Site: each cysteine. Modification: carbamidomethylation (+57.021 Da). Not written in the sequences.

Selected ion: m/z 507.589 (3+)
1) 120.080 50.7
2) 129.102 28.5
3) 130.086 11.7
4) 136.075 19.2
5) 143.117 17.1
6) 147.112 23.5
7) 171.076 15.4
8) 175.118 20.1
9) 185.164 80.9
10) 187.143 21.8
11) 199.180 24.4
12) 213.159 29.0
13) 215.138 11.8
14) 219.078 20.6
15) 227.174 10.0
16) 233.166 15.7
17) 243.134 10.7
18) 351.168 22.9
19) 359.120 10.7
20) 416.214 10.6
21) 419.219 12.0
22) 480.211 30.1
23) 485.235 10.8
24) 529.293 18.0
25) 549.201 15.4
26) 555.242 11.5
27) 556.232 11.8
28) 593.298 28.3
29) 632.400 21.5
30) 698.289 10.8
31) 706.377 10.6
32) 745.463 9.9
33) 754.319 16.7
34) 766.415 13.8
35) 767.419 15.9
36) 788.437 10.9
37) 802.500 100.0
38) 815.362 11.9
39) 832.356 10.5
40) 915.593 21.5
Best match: TLNDELELIEGM(+15.99)K
Match confidence: 0.99
Modifications: oxidation on M12; Formula: C64H109N15O25S; Intensity explained: 28%; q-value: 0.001; From protein: Chaperonin homolog Hsp-60, mitochondrial (hsp-60, P50140); Neutral mass: 1519.745 Da
Fragment annotation:
1) 120.080 50.7 unassigned
2) 129.102 28.5 y1-H2O
3) 130.086 11.7 y1-NH3
4) 136.075 19.2 unassigned
5) 143.117 17.1 unassigned
6) 147.112 23.5 y1
7) 171.076 15.4 unassigned
8) 175.118 20.1 unassigned
9) 185.164 80.9 unassigned
10) 187.143 21.8 a2
11) 199.180 24.4 unassigned
12) 213.159 29.0 unassigned
13) 215.138 11.8 b2
14) 219.078 20.6 unassigned
15) 227.174 10.0 unassigned
16) 233.166 15.7 unassigned
17) 243.134 10.7 unassigned
18) 351.168 22.9 y3
19) 359.120 10.7 internal NDE
20) 416.214 10.6 y4-CH4SO
21) 419.219 12.0 unassigned
22) 480.211 30.1 y4
23) 485.235 10.8 unassigned
24) 529.293 18.0 y5-CH4SO
25) 549.201 15.4 unassigned
26) 555.242 11.5 b5-H2O
27) 556.232 11.8 unassigned
28) 593.298 28.3 y5
29) 632.400 21.5 unassigned
30) 698.289 10.8 unassigned
31) 706.377 10.6 y6
32) 745.463 9.9 unassigned
33) 754.319 16.7 unassigned
34) 766.415 13.8 unassigned
35) 767.419 15.9 unassigned
36) 788.437 10.9 unassigned
37) 802.500 100.0 unassigned
38) 815.362 11.9 unassigned
39) 832.356 10.5 unassigned
40) 915.593 21.5 unassigned

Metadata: Sample origin: Caenorhabditis elegans. Enzyme: trypsin. How were the spectra acquired? On Orbitrap Exploris 480, using HCD.